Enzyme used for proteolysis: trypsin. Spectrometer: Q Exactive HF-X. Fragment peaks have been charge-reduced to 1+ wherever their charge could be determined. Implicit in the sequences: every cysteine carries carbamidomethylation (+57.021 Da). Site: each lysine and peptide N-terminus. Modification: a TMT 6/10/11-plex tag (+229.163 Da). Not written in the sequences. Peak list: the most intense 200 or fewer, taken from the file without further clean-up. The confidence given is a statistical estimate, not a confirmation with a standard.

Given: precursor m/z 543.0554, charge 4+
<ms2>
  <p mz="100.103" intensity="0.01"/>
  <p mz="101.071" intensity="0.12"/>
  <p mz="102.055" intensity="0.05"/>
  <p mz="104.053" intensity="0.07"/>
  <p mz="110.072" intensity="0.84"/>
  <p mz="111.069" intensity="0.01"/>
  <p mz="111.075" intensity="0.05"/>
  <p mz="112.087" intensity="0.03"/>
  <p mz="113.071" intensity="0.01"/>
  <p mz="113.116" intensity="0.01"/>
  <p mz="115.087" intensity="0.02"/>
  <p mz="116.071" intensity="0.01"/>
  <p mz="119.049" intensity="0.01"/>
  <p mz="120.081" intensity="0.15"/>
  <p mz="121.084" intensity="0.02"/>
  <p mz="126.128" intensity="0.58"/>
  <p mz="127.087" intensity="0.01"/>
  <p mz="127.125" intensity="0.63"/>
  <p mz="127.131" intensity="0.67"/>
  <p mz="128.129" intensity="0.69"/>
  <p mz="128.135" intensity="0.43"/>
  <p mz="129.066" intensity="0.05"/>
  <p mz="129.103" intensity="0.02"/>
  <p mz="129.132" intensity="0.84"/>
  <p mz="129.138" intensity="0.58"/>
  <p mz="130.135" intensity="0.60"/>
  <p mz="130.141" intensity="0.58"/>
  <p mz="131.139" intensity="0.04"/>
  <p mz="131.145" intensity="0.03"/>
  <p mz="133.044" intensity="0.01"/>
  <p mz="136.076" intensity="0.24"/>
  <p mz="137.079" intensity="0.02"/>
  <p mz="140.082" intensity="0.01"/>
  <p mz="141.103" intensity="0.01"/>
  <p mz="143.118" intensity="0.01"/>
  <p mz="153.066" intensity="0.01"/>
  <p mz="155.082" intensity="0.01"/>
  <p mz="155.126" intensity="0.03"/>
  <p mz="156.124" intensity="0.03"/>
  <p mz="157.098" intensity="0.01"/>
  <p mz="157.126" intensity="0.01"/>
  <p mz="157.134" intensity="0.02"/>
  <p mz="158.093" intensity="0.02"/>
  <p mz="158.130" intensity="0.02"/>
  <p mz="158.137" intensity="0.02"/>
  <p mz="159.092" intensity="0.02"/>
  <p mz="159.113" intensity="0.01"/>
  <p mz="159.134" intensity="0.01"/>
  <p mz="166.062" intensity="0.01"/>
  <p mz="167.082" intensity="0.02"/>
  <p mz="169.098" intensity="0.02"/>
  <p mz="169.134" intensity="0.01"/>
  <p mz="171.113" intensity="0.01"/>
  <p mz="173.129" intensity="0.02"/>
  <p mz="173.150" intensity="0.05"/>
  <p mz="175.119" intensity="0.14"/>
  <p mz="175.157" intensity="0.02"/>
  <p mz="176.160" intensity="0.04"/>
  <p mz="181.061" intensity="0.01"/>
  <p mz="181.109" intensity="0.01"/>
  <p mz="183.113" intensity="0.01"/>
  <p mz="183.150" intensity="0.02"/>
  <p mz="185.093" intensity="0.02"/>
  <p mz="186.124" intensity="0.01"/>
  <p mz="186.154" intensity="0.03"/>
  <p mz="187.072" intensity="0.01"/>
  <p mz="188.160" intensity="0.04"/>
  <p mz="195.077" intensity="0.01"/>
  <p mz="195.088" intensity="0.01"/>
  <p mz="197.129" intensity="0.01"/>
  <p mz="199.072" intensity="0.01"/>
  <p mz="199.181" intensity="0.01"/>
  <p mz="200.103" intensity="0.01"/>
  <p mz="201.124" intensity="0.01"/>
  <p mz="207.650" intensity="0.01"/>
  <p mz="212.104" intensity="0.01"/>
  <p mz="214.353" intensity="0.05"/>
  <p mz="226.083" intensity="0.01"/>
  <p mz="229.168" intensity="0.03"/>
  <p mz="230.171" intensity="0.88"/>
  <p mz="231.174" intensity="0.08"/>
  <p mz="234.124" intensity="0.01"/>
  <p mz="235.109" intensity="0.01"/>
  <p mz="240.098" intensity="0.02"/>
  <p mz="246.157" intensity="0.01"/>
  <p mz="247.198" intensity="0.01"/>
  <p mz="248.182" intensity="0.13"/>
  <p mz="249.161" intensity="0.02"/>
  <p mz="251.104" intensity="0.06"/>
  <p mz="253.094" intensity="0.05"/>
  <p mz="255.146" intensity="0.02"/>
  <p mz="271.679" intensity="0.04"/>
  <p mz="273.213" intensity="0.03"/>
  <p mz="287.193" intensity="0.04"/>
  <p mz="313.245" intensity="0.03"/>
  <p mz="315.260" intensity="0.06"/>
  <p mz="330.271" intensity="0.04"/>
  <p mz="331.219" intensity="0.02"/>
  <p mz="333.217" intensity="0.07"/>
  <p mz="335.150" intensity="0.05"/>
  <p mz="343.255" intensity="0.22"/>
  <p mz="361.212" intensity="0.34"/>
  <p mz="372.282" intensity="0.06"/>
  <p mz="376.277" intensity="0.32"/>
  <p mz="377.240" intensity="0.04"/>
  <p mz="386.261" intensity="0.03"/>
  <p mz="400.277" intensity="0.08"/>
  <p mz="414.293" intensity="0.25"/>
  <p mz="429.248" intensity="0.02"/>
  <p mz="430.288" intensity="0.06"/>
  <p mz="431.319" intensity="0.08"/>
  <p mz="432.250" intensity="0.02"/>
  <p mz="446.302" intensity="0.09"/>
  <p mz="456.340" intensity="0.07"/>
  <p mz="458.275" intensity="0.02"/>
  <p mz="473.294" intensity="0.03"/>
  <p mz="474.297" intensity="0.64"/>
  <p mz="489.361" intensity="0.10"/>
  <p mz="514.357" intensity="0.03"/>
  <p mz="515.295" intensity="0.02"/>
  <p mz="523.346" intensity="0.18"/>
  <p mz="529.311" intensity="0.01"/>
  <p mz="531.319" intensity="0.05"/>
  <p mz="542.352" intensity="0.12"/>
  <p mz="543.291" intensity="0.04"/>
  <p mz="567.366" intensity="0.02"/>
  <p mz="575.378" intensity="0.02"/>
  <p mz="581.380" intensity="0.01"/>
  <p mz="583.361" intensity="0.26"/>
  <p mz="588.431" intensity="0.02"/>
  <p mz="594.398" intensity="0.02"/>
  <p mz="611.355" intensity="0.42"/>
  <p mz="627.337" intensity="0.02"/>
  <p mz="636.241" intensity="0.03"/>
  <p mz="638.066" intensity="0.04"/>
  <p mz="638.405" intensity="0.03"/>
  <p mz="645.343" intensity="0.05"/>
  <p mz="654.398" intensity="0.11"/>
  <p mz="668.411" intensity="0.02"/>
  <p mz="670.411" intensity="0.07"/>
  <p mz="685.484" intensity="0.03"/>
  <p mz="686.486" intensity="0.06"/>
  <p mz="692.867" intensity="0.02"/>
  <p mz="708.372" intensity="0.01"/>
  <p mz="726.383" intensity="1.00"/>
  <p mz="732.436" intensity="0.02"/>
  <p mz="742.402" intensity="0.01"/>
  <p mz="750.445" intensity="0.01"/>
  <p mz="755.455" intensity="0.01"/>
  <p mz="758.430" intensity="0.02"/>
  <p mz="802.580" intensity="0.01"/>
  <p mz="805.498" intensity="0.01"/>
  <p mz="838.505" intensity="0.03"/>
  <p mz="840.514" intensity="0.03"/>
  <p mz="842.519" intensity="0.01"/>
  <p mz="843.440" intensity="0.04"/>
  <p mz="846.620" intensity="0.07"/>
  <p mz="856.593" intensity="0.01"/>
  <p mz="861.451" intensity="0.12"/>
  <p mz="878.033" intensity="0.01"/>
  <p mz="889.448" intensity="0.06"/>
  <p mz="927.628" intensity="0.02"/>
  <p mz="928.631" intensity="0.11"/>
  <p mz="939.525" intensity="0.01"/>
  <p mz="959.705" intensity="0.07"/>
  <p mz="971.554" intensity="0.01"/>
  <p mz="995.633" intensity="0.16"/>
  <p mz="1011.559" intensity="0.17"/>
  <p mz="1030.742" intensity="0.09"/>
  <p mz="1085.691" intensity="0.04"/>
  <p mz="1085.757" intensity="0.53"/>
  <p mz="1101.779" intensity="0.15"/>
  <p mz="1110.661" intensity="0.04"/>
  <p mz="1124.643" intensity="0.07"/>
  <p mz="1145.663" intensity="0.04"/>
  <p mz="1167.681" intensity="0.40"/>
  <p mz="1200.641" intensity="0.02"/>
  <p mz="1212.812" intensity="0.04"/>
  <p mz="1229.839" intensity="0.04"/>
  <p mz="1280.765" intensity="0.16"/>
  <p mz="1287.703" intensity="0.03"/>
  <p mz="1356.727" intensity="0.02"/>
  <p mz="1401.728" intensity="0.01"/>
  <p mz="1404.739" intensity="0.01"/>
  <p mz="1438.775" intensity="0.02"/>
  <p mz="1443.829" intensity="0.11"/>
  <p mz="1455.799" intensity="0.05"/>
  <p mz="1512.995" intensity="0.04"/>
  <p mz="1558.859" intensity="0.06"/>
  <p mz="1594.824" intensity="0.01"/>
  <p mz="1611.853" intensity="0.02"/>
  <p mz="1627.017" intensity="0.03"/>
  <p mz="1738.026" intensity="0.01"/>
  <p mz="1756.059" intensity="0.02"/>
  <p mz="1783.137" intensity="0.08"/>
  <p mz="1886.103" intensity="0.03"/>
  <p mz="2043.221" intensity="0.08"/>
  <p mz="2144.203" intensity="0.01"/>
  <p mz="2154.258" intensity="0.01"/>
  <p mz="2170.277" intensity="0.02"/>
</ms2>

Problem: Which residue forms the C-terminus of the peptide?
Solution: That is lysine (K).

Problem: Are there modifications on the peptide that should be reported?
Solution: The answer is no.

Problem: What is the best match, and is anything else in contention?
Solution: MLHDYIGDKDFK
Conf.: near certain, 99%
Not ruled out: nothing close

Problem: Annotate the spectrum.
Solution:
104.053 → immonium M
110.072 → immonium H
111.075 → immonium H+i
120.081 → immonium F
121.084 → immonium F+i
126.128 → reporter
127.125 → reporter
127.131 → reporter
128.129 → reporter
128.135 → reporter
129.132 → reporter
129.138 → reporter
130.135 → reporter
130.141 → reporter
131.139 → reporter
131.145 → reporter
136.076 → immonium Y
137.079 → immonium Y+i
143.118 → int(IG-CO)
171.113 → int(IG)
230.171 → whole tag
231.174 → whole tag+i
253.094 → int(HD)
333.217 → a1
361.212 → b1
376.277 → y1
446.302 → a2
473.294 → int(DK)
474.297 → b2
523.346 → y2
583.361 → a3
611.355 → b3
645.343 → int(GDKD)
708.372 → b4-H2O
726.383 → b4
861.451 → a5
889.448 → b5
995.633 → y4
1110.661 → y5
1167.681 → y6
1280.765 → y7
1443.829 → y8
1558.859 → y9

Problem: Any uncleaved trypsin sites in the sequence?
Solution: The chain stayed uncut after K9, which makes 1.

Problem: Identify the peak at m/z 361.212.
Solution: That peak, m/z 361.212, is b1: the first residue (M), charge 1+.

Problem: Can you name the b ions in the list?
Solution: b1, b2, b3, b4 and b5.